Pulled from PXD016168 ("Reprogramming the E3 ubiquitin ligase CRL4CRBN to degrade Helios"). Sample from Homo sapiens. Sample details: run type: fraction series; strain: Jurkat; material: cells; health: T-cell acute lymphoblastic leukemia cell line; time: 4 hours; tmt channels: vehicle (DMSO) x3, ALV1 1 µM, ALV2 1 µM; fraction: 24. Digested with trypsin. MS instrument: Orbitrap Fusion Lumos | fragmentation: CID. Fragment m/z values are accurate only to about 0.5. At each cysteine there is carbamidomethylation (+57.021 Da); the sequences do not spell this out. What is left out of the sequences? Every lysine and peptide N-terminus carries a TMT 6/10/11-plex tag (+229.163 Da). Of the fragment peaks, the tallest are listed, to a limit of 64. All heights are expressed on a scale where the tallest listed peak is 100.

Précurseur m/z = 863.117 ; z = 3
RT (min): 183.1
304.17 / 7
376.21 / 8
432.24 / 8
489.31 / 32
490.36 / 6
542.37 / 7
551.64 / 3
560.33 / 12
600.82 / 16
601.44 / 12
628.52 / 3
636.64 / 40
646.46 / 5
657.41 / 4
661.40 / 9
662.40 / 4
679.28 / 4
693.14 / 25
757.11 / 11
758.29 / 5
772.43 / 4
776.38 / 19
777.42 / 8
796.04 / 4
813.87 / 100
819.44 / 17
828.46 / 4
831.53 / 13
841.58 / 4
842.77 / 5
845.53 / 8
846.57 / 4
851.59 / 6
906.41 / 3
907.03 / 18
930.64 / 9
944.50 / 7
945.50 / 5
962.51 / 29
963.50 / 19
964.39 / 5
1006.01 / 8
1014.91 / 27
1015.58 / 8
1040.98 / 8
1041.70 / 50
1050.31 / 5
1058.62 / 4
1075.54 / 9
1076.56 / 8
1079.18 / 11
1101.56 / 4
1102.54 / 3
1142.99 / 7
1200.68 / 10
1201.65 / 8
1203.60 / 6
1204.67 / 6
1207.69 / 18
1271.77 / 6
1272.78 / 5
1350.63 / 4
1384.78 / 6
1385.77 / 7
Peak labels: 304.17 -> y2, 432.24 -> y3, 489.31 -> y4, 490.36 -> y4 iso1, 542.37 -> y5-H2O, 560.33 -> y5, 636.64 -> b10 2+, 657.41 -> b4, 661.40 -> y6, 662.40 -> y6 iso1, 693.14 -> b11 2+, 757.11 -> b12 2+, 772.43 -> b5, 776.38 -> y7, 777.42 -> y7 iso1, 813.87 -> b13 2+, 851.59 -> y15 2+, 944.50 -> y8-H2O, 945.50 -> y8-H2O iso1, 962.51 -> y8, 963.50 -> y8 iso1, 1014.91 -> b16 2+, 1015.58 -> y18 2+, 1050.31 -> b17 2+, 1058.62 -> y9-NH3, 1075.54 -> y9, 1101.56 -> b8, 1200.68 -> b9, 1201.65 -> b9 iso1, 1203.60 -> y10, 1271.77 -> b10, 1272.78 -> b10 iso1, 1384.78 -> b11
Rank 1: TLNVDNSQVALQLWDTAGQER
Conf.: 99%
Close rivals: none in contention
Modified residues: only the fixed ones; Cleavages seen: 16 of 20; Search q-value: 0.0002; Protein match: EF-hand calcium-binding domain-containing protein 4B (CRACR2A, Q9BSW2); Order not fixed by the main ion series: T1-N3, S7-Q8, E20-R21